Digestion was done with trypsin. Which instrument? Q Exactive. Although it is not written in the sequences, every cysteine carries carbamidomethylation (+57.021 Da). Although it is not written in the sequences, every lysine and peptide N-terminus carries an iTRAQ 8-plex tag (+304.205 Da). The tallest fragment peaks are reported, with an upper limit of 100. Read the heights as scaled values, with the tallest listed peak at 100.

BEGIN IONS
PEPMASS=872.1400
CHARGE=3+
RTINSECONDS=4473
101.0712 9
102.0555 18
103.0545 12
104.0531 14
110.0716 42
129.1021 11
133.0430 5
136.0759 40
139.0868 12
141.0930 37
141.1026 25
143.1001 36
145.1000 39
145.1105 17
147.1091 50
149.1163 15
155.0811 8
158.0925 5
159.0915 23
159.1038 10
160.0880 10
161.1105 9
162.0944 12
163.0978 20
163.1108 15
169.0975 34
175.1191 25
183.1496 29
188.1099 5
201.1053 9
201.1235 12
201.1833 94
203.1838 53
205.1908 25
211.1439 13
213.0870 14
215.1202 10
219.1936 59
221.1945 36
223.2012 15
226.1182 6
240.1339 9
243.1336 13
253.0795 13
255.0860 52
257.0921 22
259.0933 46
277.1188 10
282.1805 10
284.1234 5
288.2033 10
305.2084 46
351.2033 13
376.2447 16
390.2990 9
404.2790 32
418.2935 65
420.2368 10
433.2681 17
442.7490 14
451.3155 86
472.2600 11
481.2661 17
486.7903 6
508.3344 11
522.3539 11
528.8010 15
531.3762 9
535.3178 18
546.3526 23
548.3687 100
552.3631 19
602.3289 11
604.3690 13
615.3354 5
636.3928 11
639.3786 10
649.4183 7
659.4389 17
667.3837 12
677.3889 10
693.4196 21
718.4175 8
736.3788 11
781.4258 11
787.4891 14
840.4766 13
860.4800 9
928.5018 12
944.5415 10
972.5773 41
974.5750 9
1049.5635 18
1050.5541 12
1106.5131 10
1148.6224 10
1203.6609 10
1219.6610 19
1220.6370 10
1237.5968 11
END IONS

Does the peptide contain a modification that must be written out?
No, there is none to report.

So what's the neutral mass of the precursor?
From (m/z − 1.00728) × 3 we get 2613.398 Da.

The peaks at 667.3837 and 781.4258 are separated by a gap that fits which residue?
The observed gap, 114.0421, agrees with the residue mass of asparagine (N), 114.0429.

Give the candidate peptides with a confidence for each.
LWNTTEVAPALSVFNDTK - 0.90

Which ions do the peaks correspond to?
102.0555 -> Imm-E; 159.0915 -> Imm-W; 305.2084 -> whole tag; 390.2990 -> a1+; 418.2935 -> b1+; 451.3155 -> y1+; 552.3631 -> y2+; 604.3690 -> b2+; 667.3837 -> y3+; 718.4175 -> b3+; 781.4258 -> y4+; 928.5018 -> y5+; 1049.5635 -> b6+; 1148.6224 -> b7+; 1219.6610 -> b8+

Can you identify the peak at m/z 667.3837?
The peak at m/z 667.3837 comes from y3+, that is, the last 3 residues (DTK), charge 1+.

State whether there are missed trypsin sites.
No site was missed.

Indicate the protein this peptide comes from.
Striatin (STRN, O43815), residues 595 to 612.

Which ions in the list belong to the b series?
b1, b2, b3, b6, b7 and b8.